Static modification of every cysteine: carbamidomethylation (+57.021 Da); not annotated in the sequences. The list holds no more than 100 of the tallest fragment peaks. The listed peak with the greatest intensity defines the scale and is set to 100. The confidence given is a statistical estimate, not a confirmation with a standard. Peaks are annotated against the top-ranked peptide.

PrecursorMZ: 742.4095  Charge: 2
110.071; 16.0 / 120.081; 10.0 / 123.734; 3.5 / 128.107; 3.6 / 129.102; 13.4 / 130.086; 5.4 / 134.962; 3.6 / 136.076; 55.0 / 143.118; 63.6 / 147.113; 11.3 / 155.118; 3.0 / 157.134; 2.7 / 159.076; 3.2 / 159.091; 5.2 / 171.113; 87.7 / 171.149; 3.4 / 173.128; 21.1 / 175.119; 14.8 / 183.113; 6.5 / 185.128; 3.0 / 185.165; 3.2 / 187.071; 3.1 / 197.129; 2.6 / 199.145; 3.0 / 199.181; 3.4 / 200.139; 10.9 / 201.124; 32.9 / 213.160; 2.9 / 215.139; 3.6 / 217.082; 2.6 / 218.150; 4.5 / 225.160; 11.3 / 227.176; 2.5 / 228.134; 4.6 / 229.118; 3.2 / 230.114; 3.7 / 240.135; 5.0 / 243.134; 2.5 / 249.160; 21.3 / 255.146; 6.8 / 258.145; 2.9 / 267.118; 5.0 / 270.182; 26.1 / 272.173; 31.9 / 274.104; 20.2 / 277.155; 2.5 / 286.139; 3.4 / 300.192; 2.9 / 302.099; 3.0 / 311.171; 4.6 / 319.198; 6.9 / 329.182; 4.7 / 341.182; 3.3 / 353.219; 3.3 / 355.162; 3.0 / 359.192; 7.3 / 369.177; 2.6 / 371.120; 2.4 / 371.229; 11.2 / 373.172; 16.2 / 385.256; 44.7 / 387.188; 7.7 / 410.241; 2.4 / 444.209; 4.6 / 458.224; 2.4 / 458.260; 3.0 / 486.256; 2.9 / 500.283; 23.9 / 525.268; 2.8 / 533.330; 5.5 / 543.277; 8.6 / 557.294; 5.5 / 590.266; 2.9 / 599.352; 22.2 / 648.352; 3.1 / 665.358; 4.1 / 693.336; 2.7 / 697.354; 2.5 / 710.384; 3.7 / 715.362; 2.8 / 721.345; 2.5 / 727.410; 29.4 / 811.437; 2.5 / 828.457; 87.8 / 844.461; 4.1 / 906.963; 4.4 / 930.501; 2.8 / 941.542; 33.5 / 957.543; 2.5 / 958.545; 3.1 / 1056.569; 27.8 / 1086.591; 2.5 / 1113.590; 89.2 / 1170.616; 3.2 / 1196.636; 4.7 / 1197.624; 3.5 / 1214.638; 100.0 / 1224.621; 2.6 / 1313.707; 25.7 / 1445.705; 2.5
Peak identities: y11 1214.638, y10 1113.590, y7 828.457, b2 171.113, a2 143.118, y3 385.256, y8 941.542, int. VT 201.124, y2 272.173, y6 727.410, y9 1056.569, b3 270.182, y12 1313.707, y4 500.283, y5 599.352, int. VT-CO 173.128, int. TGD 274.104, int. VTGD 373.172, y1 175.119, b4 371.229, int. QV-CO 200.139, b6 543.277, int. TGDI 387.188, y2-NH3 255.146, int. VT-H2O 183.113, y10²⁺ 557.294, int. VTG-H2O 240.135, int. TQV 329.182, y11-H2O 1196.636, int. TQVD 444.209, int. TQV-H2O 311.171, int. QV 228.134, y6-NH3 710.384, int. TQ 230.114, int. IT 215.139, int. GDI 286.139, int. VV-CO 171.149, b4-H2O 353.219, int. TG 159.076, int. DI 229.118, y12-H2O²⁺ 648.352, int. VV 199.145, int. VVT 300.192, int. VTG 258.145, b6-H2O 525.268, int. IT-H2O 197.129, y7-NH3 811.437, b5-H2O 410.241, int. DITQ 458.224
Rank 1: AVVTGDITQVDLPR
How sure: 99%
Modifications: none; Explained intensity: 76%; Backbone bonds with an ion: 12 of 13; Precursor neutral mass: 1482.804 Da

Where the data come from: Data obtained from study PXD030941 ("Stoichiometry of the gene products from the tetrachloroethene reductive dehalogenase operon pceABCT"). Organism: Dehalobacter restrictus. Enzyme: trypsin. MS/MS on Orbitrap Exploris 480, fragmentation by HCD.